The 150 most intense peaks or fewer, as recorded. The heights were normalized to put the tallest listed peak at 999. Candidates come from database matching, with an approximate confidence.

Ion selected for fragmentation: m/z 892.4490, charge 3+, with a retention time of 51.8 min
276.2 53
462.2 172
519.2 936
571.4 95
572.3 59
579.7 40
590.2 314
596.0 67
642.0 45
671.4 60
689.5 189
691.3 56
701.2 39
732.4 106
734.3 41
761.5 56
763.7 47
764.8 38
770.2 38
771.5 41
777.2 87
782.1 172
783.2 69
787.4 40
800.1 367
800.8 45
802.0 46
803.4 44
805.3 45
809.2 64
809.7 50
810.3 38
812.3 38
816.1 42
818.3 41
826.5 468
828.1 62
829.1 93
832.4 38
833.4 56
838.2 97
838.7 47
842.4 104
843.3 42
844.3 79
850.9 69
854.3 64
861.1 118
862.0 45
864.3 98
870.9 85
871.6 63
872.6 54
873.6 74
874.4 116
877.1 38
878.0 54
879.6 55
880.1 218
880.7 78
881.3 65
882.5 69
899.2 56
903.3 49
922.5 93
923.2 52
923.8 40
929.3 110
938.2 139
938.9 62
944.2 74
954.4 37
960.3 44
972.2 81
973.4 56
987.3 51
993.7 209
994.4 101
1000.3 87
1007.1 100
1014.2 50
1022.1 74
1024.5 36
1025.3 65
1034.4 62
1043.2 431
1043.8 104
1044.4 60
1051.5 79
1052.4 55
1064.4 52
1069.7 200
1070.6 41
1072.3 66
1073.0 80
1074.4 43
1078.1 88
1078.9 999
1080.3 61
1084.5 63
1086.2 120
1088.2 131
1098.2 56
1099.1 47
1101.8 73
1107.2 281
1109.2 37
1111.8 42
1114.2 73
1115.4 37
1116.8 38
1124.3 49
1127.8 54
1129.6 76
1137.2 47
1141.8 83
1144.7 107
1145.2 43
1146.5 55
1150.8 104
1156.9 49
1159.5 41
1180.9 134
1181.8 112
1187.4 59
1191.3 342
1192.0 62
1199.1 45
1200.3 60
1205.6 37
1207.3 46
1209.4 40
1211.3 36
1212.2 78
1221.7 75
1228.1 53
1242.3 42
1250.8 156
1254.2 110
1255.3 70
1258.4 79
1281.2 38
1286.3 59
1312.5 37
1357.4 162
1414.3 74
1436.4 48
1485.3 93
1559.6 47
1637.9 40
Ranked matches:
- TNVLDASVVTDLDAASEADVVAGSVTR, probability 90%
Mods: none; Elemental formula: C111H187N31O45; Calculated monoisotopic mass: 2674.3297 Da; Error: -1.7 ppm; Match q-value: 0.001; Precursor neutral mass: 2674.325 Da; Peptide ends: one end was not made by the enzyme; Stretches of unproven order: T1-V3, L4-V8, V9-T10, D11-V20, V25-R27
Matched peaks: 462.2 is y4, 519.2 is y5, 590.2 is y6, 689.5 is y7, 800.1 is b8, 838.2 is y17²⁺, 842.4 is b17-H2O²⁺, 938.2 is y19²⁺, 993.7 is b20²⁺, 1000.3 is b10, 1043.2 is b21²⁺, 1078.9 is b22²⁺, 1150.8 is b24²⁺, 1180.9 is y24²⁺

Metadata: Organisms in this study: Halobacterium salinarum and Homo sapiens. Experimental condition: strain: NRC-1; material: gas vesicle-depleted cell lysate; medium: complex Halobacterium medium with trace metals (CM+). Protease for the digest: trypsin. Instrument and fragmentation method: LTQ Orbitrap, CID. Low-resolution MS/MS; allow 0.5 m/z on fragment masses.